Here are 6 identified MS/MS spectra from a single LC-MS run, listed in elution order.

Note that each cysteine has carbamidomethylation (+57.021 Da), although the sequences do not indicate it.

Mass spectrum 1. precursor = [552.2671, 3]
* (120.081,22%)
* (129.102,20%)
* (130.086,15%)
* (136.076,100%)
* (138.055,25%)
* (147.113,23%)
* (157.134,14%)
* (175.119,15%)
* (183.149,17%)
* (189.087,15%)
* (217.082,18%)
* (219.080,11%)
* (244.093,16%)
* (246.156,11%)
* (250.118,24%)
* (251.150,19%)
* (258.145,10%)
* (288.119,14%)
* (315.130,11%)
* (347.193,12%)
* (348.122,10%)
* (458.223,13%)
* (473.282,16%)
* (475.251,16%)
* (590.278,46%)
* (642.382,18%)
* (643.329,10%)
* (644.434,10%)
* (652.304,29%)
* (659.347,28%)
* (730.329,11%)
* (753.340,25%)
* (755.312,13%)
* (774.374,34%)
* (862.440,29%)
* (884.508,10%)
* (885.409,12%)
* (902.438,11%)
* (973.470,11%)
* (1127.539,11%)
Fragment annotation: 120.081 F immonium; 129.102 y1-H2O; 130.086 y1-NH3; 136.076 Y immonium; 147.113 y1; 244.093 internal DQ; 250.118 a2; 251.150 internal LH; 258.145 y2-H2O; 315.130 internal DQA; 347.193 y3; 458.223 y4-NH3; 475.251 y4; 590.278 y5; 753.340 y6; 1127.539 y9
Putative peptide: NYLHFNLYDQAEK (99%)
Matched intensity: 49%
From protein: 26S proteasome non-ATPase regulatory subunit 3 (psmd3, A0A8P4GKF3)

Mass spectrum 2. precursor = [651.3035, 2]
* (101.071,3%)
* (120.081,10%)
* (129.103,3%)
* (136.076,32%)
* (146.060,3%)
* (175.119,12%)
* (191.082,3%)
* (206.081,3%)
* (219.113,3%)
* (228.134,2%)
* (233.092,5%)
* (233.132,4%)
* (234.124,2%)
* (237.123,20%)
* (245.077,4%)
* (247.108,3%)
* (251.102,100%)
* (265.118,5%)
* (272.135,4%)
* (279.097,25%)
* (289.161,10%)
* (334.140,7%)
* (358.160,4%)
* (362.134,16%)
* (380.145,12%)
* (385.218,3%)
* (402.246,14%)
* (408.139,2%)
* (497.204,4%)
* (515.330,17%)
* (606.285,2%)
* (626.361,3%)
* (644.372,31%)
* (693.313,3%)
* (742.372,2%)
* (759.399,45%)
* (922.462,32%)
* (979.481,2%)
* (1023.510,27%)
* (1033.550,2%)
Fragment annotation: 136.076 Y immonium; 175.119 y1; 228.134 internal LN; 237.123 internal YT-CO; 245.077 internal DE; 247.108 internal YT-H2O; 251.102 a2; 265.118 internal YT; 272.135 y2-NH3; 279.097 b2; 289.161 y2; 358.160 internal DEL; 362.134 b3-H2O; 380.145 b3; 385.218 y3-NH3; 402.246 y3; 408.139 internal YDE; 515.330 y4; 626.361 y5-H2O; 644.372 y5; 742.372 y6-NH3; 759.399 y6; 922.462 y7; 1023.510 y8
Putative peptide: DYTYDELLNR (99%)
Matched intensity: 88%
From protein: Eukaryotic translation initiation factor 2 subunit 2 (eif2s2, A0A8P4FWB5)

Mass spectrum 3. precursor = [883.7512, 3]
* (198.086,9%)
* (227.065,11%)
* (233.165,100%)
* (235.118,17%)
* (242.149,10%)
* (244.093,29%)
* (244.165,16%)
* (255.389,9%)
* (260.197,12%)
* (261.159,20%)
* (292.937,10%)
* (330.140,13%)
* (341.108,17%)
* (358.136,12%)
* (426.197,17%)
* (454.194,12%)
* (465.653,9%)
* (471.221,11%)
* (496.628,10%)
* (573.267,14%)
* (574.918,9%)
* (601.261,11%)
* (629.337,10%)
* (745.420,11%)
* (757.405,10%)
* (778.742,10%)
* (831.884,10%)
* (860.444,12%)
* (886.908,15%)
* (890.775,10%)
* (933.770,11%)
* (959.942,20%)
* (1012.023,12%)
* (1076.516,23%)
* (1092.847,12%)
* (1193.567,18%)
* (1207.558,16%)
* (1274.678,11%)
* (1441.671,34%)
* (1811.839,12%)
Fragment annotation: 233.165 a2; 235.118 internal PH; 242.149 internal IQ; 244.093 internal QD; 260.197 y2; 261.159 b2; 358.136 internal QDN; 471.221 internal IQDN; 601.261 b5-NH3; 745.420 y6; 860.444 y7; 959.942 y16^2; 1076.516 y9; 1207.558 y10; 1441.671 y12
Putative peptide: FIQDNIFGICPHMTDDNKDQLK (90%)
Matched intensity: 53%

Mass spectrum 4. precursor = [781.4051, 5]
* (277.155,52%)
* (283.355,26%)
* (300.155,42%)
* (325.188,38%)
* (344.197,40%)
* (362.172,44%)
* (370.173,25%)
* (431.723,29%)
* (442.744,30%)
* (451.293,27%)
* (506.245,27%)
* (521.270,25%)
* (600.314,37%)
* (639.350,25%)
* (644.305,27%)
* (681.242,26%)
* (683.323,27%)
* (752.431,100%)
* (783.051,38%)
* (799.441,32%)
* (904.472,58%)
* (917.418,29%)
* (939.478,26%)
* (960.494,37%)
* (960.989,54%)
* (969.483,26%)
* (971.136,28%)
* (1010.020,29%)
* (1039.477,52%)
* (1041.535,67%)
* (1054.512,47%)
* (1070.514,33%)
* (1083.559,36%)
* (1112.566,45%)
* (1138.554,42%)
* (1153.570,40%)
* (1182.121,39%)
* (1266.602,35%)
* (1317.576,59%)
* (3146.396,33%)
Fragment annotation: 300.155 b3; 325.188 internal PNL; 344.197 internal PVF; 521.270 y10^2; 639.350 b6; 752.431 b7; 904.472 y9; 960.494 y19^2; 960.989 y19^2 iso1; 1010.020 y20^2; 1041.535 y10; 1083.559 y21^2; 1112.566 y11
Putative peptide: DAIKPNLM(ox)QTLEGNPVFVHAGPFANIAHGNSSILADK (90%)
Matched intensity: 39%

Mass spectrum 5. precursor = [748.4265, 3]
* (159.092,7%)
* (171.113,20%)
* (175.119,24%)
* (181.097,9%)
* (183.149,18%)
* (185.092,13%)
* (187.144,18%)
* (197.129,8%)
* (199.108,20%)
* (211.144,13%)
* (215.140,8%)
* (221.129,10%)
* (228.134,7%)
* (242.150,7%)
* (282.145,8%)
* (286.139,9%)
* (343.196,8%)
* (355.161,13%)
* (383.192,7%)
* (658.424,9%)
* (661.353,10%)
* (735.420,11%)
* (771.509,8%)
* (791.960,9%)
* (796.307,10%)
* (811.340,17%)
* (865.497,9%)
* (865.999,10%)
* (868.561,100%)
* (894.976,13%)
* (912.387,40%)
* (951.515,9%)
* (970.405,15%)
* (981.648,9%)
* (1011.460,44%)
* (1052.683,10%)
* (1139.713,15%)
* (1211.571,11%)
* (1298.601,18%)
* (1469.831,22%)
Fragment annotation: 171.113 internal IG; 175.119 y1; 181.097 internal PT-H2O; 183.149 a2; 199.108 internal PT; 211.144 b2; 228.134 internal IGG; 658.424 y5; 661.353 b6; 735.420 y14^2; 771.509 y6; 791.960 y15^2; 865.497 y16^2; 865.999 y16^2 iso1; 868.561 y7; 981.648 y8; 1052.683 y9; 1139.713 y10; 1469.831 y14
Putative peptide: LPTTTFIGGSESALPLKEIIR (99%)
Matched intensity: 53%
From protein: 2-oxoglutarate dehydrogenase complex component E1 (ogdha, A0A8C4HLG5)

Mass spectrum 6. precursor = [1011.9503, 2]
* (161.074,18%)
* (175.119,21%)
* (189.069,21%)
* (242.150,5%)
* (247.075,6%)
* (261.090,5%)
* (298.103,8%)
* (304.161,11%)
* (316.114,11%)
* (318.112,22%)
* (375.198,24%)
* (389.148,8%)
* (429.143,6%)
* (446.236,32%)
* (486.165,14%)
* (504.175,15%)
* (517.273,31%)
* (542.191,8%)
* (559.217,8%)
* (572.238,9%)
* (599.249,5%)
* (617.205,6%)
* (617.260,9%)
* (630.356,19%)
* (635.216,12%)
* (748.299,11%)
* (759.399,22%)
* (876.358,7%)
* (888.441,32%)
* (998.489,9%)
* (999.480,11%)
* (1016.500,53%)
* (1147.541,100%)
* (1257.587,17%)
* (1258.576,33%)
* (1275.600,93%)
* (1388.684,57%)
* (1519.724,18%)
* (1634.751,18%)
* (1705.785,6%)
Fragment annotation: 161.074 a2; 175.119 y1; 189.069 b2; 242.150 internal LQ; 247.075 internal DM; 261.090 internal ME; 298.103 internal EAD-H2O; 304.161 y2; 316.114 internal EAD; 318.112 b3; 375.198 y3; 389.148 b4; 446.236 y4; 486.165 b5-H2O; 504.175 b5; 517.273 y5; 617.205 b6-H2O; 630.356 y6; 635.216 b6; 748.299 b7; 759.399 y7; 876.358 b8; 888.441 y8; 998.489 y9-H2O; 999.480 y9-NH3; 1016.500 y9; 1147.541 y10; 1257.587 y11-H2O; 1258.576 y11-NH3; 1275.600 y11; 1388.684 y12; 1519.724 y13; 1634.751 y14; 1705.785 y15
Putative peptide: GMEADMLQMQEELAAAER (99%)
Matched intensity: 95%
From protein: Myosin-9 (LOC127357124, A0A8C4IEE6)

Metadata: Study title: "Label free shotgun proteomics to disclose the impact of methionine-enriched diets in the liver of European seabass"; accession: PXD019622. Sample from Dicentrarchus labrax. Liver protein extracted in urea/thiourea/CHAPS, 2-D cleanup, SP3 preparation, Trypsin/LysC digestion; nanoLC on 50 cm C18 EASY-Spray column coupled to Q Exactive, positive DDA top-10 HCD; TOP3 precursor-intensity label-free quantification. Conditions of this sample: material: liver; time: 85 days of feeding. The proteins had been digested by trypsin. Spectra from Q Exactive.